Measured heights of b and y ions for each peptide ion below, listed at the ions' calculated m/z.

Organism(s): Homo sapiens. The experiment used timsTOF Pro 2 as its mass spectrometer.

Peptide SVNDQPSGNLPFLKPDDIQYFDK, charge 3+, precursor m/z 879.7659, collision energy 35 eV
301.151  10 [b3]
416.178  26 [b4]
544.236  52 [b5]
572.271  23 [y4]
634.812  45 [y10++]
641.289  7 [b6]
700.330  17 [y5]
728.321  25 [b7]
764.888  37 [y12++]
785.342  26 [b8]
813.414  24 [y6]
855.428  32 [b16++]
869.956  30 [y14++]
899.385  11 [b9]
912.942  37 [b17++]
955.488  27 [y16++]
999.004  32 [y17++]
1012.469  15 [b10]
1047.531  100 [y18++]
1111.560  25 [y19++]
1115.045  19 [b20++]
1140.521  22 [y9]
1169.073  23 [y20++]
1226.095  31 [y21++]
1625.821  16 [y13]

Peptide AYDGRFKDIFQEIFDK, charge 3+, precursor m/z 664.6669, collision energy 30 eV
235.108  12 [b2]
262.140  35 [y2]
326.171  8 [y5++]
350.135  13 [b3]
390.200  16 [y6++]
407.156  17 [b4]
409.208  29 [y3]
419.714  7 [b7++]
463.735  18 [y7++]
477.227  22 [b8++]
520.277  54 [y8++]
522.292  33 [y4]
533.769  71 [b9++]
563.257  10 [b5]
607.304  31 [b10++]
641.838  13 [y10++]
651.335  32 [y5]
671.333  19 [b11++]
710.326  12 [b6]
715.372  13 [y11++]
735.854  11 [b12++]
779.393  68 [y6]
792.396  29 [b13++]
793.422  15 [y12++]
821.933  19 [y13++]
838.421  20 [b7]
865.930  24 [b14++]
879.446  100 [y14++]
923.444  41 [b15++]
926.462  30 [y7]
953.448  21 [b8]
960.978  26 [y15++]
1039.546  8 [y8]
1066.532  10 [b9]
1154.573  8 [y9]
1213.600  10 [b10]
1341.659  8 [b11]

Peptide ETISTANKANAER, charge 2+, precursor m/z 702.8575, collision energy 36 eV
231.098  41 [b2]
344.182  33 [b3]
431.214  62 [b4]
688.374  32 [y6]
974.501  100 [y9]
1030.516  21 [b10]
1061.533  11 [y10]
1174.617  22 [y11]

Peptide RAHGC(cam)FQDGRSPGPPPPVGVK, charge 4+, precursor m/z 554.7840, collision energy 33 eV
246.181  39 [y2]
347.218  13 [y7++]
365.204  10 [b3]
422.226  41 [b4]
499.324  40 [y5]
582.257  31 [b5]
594.348  30 [y12++]
596.377  55 [y6]
622.859  52 [y13++]
680.373  100 [y14++]
693.429  49 [y7]
713.823  74 [b13++]
744.402  61 [y15++]
790.482  53 [y8]
817.936  46 [y16++]
847.504  10 [y9]
857.384  4 [b7]

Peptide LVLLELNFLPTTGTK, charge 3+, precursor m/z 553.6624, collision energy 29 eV
406.230  88 [y4]
568.370  74 [b5]
604.330  95 [y6]
717.414  100 [y7]
795.497  92 [b7]
942.566  21 [b8]

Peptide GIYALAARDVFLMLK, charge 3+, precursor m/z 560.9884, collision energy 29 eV
260.197  31 [y2]
334.176  24 [b3]
391.237  27 [y3]
405.213  35 [b4]
433.246  48 [y7++]
466.253  41 [b9++]
504.321  34 [y4]
546.815  48 [y9++]
582.334  36 [y10++]
589.334  19 [b6]
638.876  59 [y11++]
651.390  19 [y5]
674.394  100 [y12++]
750.458  18 [y6]
755.926  97 [y13++]
816.473  27 [b8]
865.485  37 [y7]
1163.661  29 [y10]

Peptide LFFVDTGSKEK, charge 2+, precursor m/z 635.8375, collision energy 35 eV
261.160  85 [b2]
404.250  58 [y3]
408.228  71 [b3]
548.304  23 [y5]
649.352  36 [y6]
723.371  16 [b6]
764.378  51 [y7]
863.447  47 [y8]
1010.515  100 [y9]
1157.584  52 [y10]

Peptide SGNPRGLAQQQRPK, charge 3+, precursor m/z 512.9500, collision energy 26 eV
341.685  64 [b7++]
356.156  47 [b4]
441.233  33 [b9++]
513.296  100 [y9++]
528.325  69 [y4]
569.279  35 [b6]
639.873  66 [y11++]
647.342  49 [b12++]
656.384  38 [y5]
682.363  40 [b7]
696.895  52 [y12++]
725.405  53 [y13++]
753.400  82 [b8]
784.442  37 [y6]
881.459  28 [b9]

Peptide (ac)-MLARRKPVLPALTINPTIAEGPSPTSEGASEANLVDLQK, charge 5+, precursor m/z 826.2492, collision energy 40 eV
388.255  37 [y3]
503.282  33 [y4]
602.351  79 [y5]
715.435  57 [y6]
745.455  86 [b13++]
781.389  39 [y15++]
801.997  65 [b14++]
829.478  10 [y7]
859.019  21 [b15++]
900.515  60 [y8]
958.069  95 [b17++]
1014.611  30 [b18++]
1014.990  75 [y20++]
1029.557  57 [y9]
1050.508  89 [y21++]
1114.651  40 [b20++]
1116.589  59 [y10]
1143.162  100 [b21++]
1204.735  62 [b10]
1244.648  37 [y12]

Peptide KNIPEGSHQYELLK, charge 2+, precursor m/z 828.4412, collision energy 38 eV
356.229  84 [b3]
582.325  100 [b5]
930.504  67 [y7]
1154.559  99 [b10]
1203.600  43 [y10]
1300.653  59 [y11]
1413.737  100 [y12]
1509.770  60 [b13]
1527.780  38 [y13]

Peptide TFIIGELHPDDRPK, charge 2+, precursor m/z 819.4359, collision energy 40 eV
362.207  69 [b3]
400.267  75 [y3]
727.373  42 [y6]
864.432  54 [y7]
911.499  43 [b8]
977.516  26 [y8]
1163.580  100 [y10]
1238.605  28 [b11]
1276.664  42 [y11]
1389.749  39 [y12]